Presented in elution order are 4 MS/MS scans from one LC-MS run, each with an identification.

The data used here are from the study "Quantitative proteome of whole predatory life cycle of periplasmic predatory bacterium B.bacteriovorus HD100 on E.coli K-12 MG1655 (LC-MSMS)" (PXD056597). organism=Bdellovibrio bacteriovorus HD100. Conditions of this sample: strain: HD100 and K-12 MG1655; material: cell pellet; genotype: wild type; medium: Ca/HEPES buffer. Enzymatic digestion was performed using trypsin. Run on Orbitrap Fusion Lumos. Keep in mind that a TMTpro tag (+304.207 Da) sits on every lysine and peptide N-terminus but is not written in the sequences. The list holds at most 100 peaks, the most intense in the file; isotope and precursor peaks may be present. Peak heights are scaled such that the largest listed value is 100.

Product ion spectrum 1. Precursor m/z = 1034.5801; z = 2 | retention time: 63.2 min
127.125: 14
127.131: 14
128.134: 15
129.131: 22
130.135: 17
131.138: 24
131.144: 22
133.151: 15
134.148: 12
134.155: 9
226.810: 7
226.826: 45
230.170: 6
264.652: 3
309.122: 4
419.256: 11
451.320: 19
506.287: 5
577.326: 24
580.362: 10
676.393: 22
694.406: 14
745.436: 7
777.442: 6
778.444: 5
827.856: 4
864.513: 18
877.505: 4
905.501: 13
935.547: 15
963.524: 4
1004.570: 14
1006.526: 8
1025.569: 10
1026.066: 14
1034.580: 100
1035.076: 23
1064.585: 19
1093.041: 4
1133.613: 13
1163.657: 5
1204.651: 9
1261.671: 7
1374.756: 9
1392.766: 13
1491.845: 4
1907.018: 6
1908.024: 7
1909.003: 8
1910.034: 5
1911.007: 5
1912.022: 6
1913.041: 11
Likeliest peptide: NSAVTQVEAGLNEK (very high, 99%)
Mods: only the fixed ones; Precursor error: -0.0 ppm; Bond coverage: 13 of 13; Taxon: Bdellovibrio bacteriovorus
Ion assignments: [(127.125, "reporter ion"), (127.131, "reporter ion"), (128.134, "reporter ion"), (129.131, "reporter ion"), (130.135, "reporter ion"), (131.138, "reporter ion"), (131.144, "reporter ion"), (133.151, "reporter ion"), (134.148, "reporter ion"), (134.155, "reporter ion"), (419.256, "b1"), (451.320, "y1"), (506.287, "b2"), (577.326, "b3"), (580.362, "y2"), (676.393, "b4"), (694.406, "y3"), (777.442, "b5"), (778.444, "b5 iso1"), (864.513, "y5"), (877.505, "a6"), (905.501, "b6"), (935.547, "y6"), (1004.570, "b7"), (1025.569, "parent-H2O++"), (1026.066, "parent-H2O++ iso1"), (1034.580, "parent++"), (1035.076, "parent++ iso1"), (1064.585, "y7"), (1133.613, "b8"), (1163.657, "y8"), (1204.651, "b9"), (1261.671, "b10"), (1374.756, "b11"), (1392.766, "y10"), (1491.845, "y11")]

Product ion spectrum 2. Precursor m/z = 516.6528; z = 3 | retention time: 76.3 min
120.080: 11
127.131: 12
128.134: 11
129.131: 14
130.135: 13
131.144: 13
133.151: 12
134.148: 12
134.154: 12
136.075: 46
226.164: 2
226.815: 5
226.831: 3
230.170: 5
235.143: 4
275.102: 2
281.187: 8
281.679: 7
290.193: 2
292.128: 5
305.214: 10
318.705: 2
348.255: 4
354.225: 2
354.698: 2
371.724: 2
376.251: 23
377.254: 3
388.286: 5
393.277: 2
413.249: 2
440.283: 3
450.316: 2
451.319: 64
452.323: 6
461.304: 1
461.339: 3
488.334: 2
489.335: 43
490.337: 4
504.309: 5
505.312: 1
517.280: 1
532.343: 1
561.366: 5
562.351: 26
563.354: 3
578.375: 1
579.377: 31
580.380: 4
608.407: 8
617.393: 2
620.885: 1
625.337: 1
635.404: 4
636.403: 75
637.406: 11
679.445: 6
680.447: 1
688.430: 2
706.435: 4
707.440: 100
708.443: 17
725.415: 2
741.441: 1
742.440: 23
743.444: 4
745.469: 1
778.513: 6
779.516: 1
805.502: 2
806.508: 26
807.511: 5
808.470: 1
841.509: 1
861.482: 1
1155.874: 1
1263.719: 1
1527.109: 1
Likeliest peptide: ALFAVYQK (very high, 99%)
Mods: only the fixed ones; Precursor error: -0.2 ppm; Bond coverage: 7 of 7; Taxon: Bdellovibrio bacteriovorus
Ion assignments: [(120.080, "imm. F"), (127.131, "reporter ion"), (128.134, "reporter ion"), (129.131, "reporter ion"), (130.135, "reporter ion"), (131.144, "reporter ion"), (133.151, "reporter ion"), (134.148, "reporter ion"), (134.154, "reporter ion"), (136.075, "imm. Y"), (226.164, "y1++"), (281.679, "y2-NH3++"), (290.193, "y2++"), (292.128, "int(YQ)"), (305.214, "intact tag"), (348.255, "a1"), (371.724, "y3++"), (376.251, "b1"), (377.254, "b1 iso1"), (451.319, "y1"), (452.323, "y1 iso1"), (461.339, "a2"), (489.335, "b2"), (490.337, "b2 iso1"), (561.366, "y2-H2O"), (562.351, "y2-NH3"), (563.354, "y2-NH3 iso1"), (579.377, "y2"), (580.380, "y2 iso1"), (608.407, "a3"), (636.403, "b3"), (637.406, "b3 iso1"), (679.445, "a4"), (680.447, "a4 iso1"), (707.440, "b4"), (708.443, "b4 iso1"), (725.415, "y3-NH3"), (742.440, "y3"), (743.444, "y3 iso1"), (778.513, "a5"), (779.516, "a5 iso1"), (806.508, "b5"), (807.511, "b5 iso1"), (841.509, "y4")]

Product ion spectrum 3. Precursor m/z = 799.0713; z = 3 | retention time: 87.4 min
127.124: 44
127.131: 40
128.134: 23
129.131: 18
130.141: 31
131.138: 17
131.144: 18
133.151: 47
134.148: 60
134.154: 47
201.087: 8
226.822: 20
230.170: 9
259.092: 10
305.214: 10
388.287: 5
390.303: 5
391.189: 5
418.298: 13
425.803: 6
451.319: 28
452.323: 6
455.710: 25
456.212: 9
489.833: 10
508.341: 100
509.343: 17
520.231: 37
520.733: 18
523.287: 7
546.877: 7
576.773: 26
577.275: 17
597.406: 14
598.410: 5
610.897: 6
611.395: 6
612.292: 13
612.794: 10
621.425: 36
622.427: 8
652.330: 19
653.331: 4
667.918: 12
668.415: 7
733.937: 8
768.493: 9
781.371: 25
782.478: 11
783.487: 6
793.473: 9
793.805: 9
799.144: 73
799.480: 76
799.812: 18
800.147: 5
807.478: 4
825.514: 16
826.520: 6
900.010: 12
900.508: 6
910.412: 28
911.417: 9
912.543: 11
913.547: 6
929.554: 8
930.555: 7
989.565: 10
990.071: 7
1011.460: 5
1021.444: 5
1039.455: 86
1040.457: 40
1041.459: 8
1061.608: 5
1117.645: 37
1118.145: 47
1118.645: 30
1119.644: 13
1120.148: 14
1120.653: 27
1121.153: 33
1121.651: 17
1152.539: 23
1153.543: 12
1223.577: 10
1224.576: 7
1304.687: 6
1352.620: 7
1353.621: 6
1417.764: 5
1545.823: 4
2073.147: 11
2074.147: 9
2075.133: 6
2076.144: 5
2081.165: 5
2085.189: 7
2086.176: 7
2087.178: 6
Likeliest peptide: SMEEEEIAEMSGFLGK (very high, 99%)
Mods: only the fixed ones; Precursor error: -1.0 ppm; Bond coverage: 14 of 15; Taxon: Bdellovibrio bacteriovorus
Ion assignments: [(127.124, "reporter ion"), (127.131, "reporter ion"), (128.134, "reporter ion"), (129.131, "reporter ion"), (130.141, "reporter ion"), (131.138, "reporter ion"), (131.144, "reporter ion"), (133.151, "reporter ion"), (134.148, "reporter ion"), (134.154, "reporter ion"), (201.087, "int(AE)"), (259.092, "int(EE)"), (305.214, "intact tag"), (451.319, "y1"), (452.323, "y1 iso1"), (508.341, "y2"), (509.343, "y2 iso1"), (523.287, "b2"), (621.425, "y3"), (622.427, "y3 iso1"), (652.330, "b3"), (653.331, "b3 iso1"), (768.493, "y4"), (781.371, "b4"), (825.514, "y5"), (826.520, "y5 iso1"), (910.412, "b5"), (911.417, "b5 iso1"), (912.543, "y6"), (913.547, "y6 iso1"), (1011.460, "a6"), (1021.444, "b6-H2O"), (1039.455, "b6"), (1040.457, "b6 iso1"), (1041.459, "b6 iso2"), (1152.539, "b7"), (1153.543, "b7 iso1"), (1223.577, "b8"), (1224.576, "b8 iso1"), (1352.620, "b9"), (1353.621, "b9 iso1")]

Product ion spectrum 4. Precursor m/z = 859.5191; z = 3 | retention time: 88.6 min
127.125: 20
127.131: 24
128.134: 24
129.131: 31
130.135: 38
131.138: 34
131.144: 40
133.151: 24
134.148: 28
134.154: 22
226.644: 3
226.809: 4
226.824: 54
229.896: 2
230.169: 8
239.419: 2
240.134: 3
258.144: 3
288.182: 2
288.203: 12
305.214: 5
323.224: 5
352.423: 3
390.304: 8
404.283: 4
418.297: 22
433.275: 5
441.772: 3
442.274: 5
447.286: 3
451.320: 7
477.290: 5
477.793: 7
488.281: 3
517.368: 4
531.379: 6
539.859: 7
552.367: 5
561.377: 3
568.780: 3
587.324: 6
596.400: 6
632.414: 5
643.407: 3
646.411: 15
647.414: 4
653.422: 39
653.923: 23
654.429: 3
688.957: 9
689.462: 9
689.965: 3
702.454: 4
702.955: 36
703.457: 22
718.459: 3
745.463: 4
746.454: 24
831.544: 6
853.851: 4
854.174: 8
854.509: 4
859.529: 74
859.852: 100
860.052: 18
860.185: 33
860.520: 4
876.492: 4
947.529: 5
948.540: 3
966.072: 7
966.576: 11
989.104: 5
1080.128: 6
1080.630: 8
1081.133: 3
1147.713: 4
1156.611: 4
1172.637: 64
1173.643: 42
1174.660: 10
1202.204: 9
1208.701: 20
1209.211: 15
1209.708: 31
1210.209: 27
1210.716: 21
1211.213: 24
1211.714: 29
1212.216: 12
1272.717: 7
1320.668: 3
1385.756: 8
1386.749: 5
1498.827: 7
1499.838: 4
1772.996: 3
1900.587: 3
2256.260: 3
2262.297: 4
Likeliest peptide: ILDKLNVPQAQFLAELR (very high, 99%)
Mods: only the fixed ones; Precursor error: +0.3 ppm; Bond coverage: 11 of 16; Taxon: Bdellovibrio bacteriovorus
Ion assignments: [(127.125, "reporter ion"), (127.131, "reporter ion"), (128.134, "reporter ion"), (129.131, "reporter ion"), (130.135, "reporter ion"), (131.138, "reporter ion"), (131.144, "reporter ion"), (133.151, "reporter ion"), (134.148, "reporter ion"), (134.154, "reporter ion"), (288.203, "y2"), (305.214, "intact tag"), (390.304, "a1"), (418.297, "b1"), (488.281, "y4"), (531.379, "b2"), (539.859, "b4++"), (596.400, "b5++"), (646.411, "b3"), (647.414, "b3 iso1"), (653.422, "b6++"), (653.923, "b6++ iso1"), (654.429, "b6++ iso2"), (702.955, "b7++"), (703.457, "b7++ iso1"), (876.492, "y7"), (947.529, "y8"), (948.540, "y8 iso1"), (966.072, "y14++"), (966.576, "y14++ iso1"), (1080.128, "y16++"), (1080.630, "y16++ iso1"), (1081.133, "y16++ iso2"), (1172.637, "y10"), (1173.643, "y10 iso1"), (1385.756, "y12"), (1386.749, "y12 iso1"), (1498.827, "y13"), (1499.838, "y13 iso1")]